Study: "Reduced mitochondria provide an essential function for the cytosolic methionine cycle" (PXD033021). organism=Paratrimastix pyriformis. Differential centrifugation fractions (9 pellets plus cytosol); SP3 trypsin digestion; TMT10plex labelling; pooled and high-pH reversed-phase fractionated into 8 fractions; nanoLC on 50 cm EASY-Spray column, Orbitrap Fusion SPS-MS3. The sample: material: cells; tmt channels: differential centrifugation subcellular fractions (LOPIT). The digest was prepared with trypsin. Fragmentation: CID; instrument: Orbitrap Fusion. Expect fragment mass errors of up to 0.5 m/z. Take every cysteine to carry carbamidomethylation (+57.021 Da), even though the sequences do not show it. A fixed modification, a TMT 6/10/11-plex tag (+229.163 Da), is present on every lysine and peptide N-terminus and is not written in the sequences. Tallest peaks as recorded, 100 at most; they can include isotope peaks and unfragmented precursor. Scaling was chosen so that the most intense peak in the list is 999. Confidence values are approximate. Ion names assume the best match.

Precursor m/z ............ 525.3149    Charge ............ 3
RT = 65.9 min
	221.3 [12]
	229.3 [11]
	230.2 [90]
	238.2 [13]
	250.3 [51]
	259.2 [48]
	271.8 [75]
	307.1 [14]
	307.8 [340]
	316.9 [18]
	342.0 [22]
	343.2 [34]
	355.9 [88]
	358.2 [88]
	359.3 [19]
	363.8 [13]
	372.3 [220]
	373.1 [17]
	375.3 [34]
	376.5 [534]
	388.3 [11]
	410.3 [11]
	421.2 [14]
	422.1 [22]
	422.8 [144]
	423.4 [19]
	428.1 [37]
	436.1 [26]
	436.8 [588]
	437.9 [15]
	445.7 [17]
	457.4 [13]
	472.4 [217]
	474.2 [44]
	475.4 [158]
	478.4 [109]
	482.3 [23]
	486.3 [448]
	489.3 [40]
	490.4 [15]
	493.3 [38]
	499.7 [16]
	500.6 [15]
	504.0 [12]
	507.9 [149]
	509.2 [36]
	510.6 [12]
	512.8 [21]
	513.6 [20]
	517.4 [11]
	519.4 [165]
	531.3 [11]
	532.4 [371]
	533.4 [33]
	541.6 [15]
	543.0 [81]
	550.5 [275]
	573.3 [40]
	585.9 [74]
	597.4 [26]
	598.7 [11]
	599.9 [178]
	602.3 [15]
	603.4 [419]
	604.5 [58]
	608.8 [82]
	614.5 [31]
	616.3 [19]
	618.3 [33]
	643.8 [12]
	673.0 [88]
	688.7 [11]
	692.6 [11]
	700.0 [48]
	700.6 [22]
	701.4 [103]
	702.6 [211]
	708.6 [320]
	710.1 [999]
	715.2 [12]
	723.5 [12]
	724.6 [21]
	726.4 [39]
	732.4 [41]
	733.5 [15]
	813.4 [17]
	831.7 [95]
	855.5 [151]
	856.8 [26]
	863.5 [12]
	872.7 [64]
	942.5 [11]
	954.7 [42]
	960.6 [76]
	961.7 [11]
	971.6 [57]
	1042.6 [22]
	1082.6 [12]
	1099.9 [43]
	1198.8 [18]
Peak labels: 376.5 [y1], 475.4 [y2], 532.4 [y3], 603.4 [y4], 702.6 [y5], 831.7 [y6], 960.6 [y7], 343.2 [b1], 250.3 [b2++], 614.5 [b3], 307.8 [b3++], 372.3 [b4++], 872.7 [b5], 436.8 [b5++], 971.6 [b6], 486.3 [b6++], 1042.6 [b7], 550.5 [b8++], 599.9 [b9++], 358.2 [y1-H2O], 482.3 [b2-NH3], 597.4 [b3-NH3], 726.4 [b4-NH3], 519.4 [p-H2O+++], 359.3 [y1-H2O iso1], 533.4 [y3 iso1], 604.5 [y4 iso1], 961.7 [y7 iso1]
Candidates:
* LRDEEVAGVK, 99%
Modifications: only the fixed ones; Monoisotopic mass: 1572.9241 Da; Bond coverage: 9 of 9; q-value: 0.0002; From protein: Cullin 1 (PAPYR_2292, A0ABQ8UQZ9); Location: 706-715; Taxon: Paratrimastix pyriformis; Neutral mass: 1572.923 Da; Residues the ladder does not order: none